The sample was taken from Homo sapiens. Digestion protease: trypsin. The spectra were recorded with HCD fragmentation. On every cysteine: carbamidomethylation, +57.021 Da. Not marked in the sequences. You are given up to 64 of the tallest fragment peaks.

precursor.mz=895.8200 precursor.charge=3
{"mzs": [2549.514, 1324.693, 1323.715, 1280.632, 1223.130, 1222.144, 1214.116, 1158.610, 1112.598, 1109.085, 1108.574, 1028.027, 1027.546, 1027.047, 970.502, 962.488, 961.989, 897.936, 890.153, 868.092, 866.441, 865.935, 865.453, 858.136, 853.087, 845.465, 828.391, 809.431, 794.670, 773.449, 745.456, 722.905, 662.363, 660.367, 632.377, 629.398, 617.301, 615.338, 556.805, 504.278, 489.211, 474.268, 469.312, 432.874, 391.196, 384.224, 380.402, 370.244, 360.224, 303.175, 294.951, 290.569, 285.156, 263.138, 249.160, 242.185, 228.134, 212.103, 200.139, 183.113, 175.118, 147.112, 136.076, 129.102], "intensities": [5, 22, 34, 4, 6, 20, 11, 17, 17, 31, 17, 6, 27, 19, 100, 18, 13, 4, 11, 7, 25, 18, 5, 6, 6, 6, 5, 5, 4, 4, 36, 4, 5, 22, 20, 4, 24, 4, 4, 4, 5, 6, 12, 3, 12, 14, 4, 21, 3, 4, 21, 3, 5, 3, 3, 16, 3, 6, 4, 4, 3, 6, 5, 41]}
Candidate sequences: {"LKQVYIPNYNKPNPNQISVNNVK isolated at M+1": "90%"}
Matched intensity: 69%
Protein match: Metastasis-associated protein MTA1 (MTA1, Q13330)
Taxon: Homo sapiens
Precursor neutral mass: 2684.438 Da (M+1 peak)
Residues whose order the peaks leave open: L1-K2, P7-K11, P12-N13, P14-Q16, S18-V19, N21-V22
Fragment annotation: [(129.10, "y1-H2O"), (136.08, "imm Y"), (147.11, "y1"), (200.14, "internal QV-CO"), (212.10, "internal PN"), (228.13, "internal QV"), (242.19, "b2"), (263.14, "internal VY"), (360.22, "y3"), (370.24, "b3"), (391.20, "internal QVY"), (469.31, "b4"), (474.27, "y4"), (489.21, "internal PNYN"), (504.28, "internal QVYI"), (556.81, "y10++"), (617.30, "internal PNYNK"), (632.38, "b5"), (660.37, "y6"), (662.36, "y12++"), (745.46, "b6"), (773.45, "y7"), (961.99, "y17-NH3++"), (962.49, "y17-NH3++ M+1"), (970.50, "y17++"), (1027.05, "y18++"), (1027.55, "y18++ M+1"), (1108.57, "y19++"), (1109.09, "y19++ M+1"), (1112.60, "y10"), (1222.14, "y21++"), (1323.72, "y12")]